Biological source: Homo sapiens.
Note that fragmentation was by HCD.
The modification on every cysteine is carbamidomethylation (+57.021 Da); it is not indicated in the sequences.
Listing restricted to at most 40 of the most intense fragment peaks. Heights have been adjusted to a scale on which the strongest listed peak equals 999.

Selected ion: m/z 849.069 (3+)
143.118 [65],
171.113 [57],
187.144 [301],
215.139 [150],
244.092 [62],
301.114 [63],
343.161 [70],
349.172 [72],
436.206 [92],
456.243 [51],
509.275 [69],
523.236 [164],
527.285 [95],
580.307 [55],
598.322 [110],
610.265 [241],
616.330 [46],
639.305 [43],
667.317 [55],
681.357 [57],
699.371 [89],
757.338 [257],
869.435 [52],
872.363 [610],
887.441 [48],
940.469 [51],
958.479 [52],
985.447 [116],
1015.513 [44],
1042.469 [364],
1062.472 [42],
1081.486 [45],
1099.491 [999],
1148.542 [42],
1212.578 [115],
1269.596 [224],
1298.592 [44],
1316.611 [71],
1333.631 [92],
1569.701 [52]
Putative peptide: TLGTTAATSTAGNEGLGGIDFSSSSDK
Conf.: 0.99
Modifications: none
Molecular formula: C104H169N29O45
Monoisotopic mass: 2544.1827 Da
Explained intensity: 89%
Bond coverage: 14 of 26
Organism: Homo sapiens
Order not fixed by the main ion series: T1-L2, G3-A7, T8-A11, G12-E14, S25-K27
Peak annotations:
143.118 [65] <internal LG-CO>,
171.113 [57] <internal LG>,
187.144 [301] <a2>,
215.139 [150] <b2>,
244.092 [62] <internal NE>,
301.114 [63] <internal GNE>,
343.161 [70] <internal GGID>,
349.172 [72] <y3>,
436.206 [92] <y4>,
456.243 [51] <b5-H2O>,
509.275 [69] <unknown>,
523.236 [164] <y5>,
527.285 [95] <b6-H2O>,
580.307 [55] <unknown>,
598.322 [110] <b7-H2O>,
610.265 [241] <y6>,
616.330 [46] <b7>,
639.305 [43] <unknown>,
667.317 [55] <unknown>,
681.357 [57] <unknown>,
699.371 [89] <b8-H2O>,
757.338 [257] <y7>,
869.435 [52] <unknown>,
872.363 [610] <y8>,
887.441 [48] <b10-H2O>,
940.469 [51] <unknown>,
958.479 [52] <b11-H2O>,
985.447 [116] <y9>,
1015.513 [44] <b12-H2O>,
1042.469 [364] <y10>,
1062.472 [42] <unknown>,
1081.486 [45] <y11-H2O>,
1099.491 [999] <y11>,
1148.542 [42] <unknown>,
1212.578 [115] <y12>,
1269.596 [224] <y13>,
1298.592 [44] <unknown>,
1316.611 [71] <unknown>,
1333.631 [92] <b15>,
1569.701 [52] <y16>